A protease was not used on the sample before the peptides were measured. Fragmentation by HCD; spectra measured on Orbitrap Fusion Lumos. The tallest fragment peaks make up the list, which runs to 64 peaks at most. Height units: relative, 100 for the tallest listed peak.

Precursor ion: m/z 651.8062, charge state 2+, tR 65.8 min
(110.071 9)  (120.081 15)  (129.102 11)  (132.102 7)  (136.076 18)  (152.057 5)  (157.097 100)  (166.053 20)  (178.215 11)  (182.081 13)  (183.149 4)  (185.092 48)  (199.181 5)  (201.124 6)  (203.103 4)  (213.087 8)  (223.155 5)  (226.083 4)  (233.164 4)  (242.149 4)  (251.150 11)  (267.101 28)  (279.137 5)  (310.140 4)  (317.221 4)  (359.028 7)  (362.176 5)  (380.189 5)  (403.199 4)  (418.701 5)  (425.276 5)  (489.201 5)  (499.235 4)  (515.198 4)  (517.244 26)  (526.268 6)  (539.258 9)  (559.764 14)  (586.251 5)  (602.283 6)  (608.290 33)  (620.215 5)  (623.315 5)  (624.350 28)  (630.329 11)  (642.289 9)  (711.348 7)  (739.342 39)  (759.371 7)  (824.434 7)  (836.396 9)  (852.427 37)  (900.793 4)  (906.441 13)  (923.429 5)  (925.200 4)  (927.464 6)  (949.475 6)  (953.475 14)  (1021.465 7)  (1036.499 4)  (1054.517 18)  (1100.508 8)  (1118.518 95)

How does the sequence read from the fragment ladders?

For precursor m/z 651.8062 and charge 2+: neutral mass 1301.598 Da.

y ions, from the C-terminus, starting at water plus a proton (19.018):
y1 166.053: +147.035 = M(+15.99)
y2 267.101: +101.048 = T
y3 380.189: +113.088 = L/I
y4 517.244: +137.055 = H
y5 630.329: +113.085 = L/I
y6 759.371: +129.042 = E
y7 906.441: +147.070 = F
y8 1021.465: +115.024 = D
y9 1118.518: +97.053 = P
Intact peptide (MH+) less the final y ion: 184.09 = a gap consistent with P + S

We read the b series from the N-terminus, starting from a proton (1.007):
b2 185.092: +184.085 = a gap consistent with P + S
b? 923.429: +738.337 = a gap, not read here
What remains between the final b ion and the whole peptide (MH+, less water)? 361.17 = a gap, not read here

That gives <gap 184.085>PDFELHLTM(+15.99); these steps do not settle the rest. Leu and Ile weigh the same, so both are written L.

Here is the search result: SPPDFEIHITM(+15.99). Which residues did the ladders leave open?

SP accounts for the 184.085 gap (calc. 184.085).
Calculated mass 1301.596 Da; observed 1301.598 Da.

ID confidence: 99%
Fragment annotation: 110.071 [imm(H)] | 120.081 [imm(F)] | 157.097 [a2] | 166.053 [y1] | 185.092 [b2] | 203.103 [y2-64] | 213.087 [PD internal] | 223.155 [IH-28 internal] | 251.150 [IH internal] | 267.101 [y2] | 310.140 [PPD internal] | 362.176 [y3-18] | 380.189 [y3] | 489.201 [PDFE internal] | 499.235 [y4-18] | 517.244 [y4] | 559.764 [y9^2] | 586.251 [PPDFE internal] | 602.283 [PDFEI internal] | 608.290 [y10^2] | 630.329 [y5] | 739.342 [PDFEIH internal] | 759.371 [y6] | 906.441 [y7] | 923.429 [b8] | 1021.465 [y8] | 1054.517 [y9-64] | 1100.508 [y9-18] | 1118.518 [y9]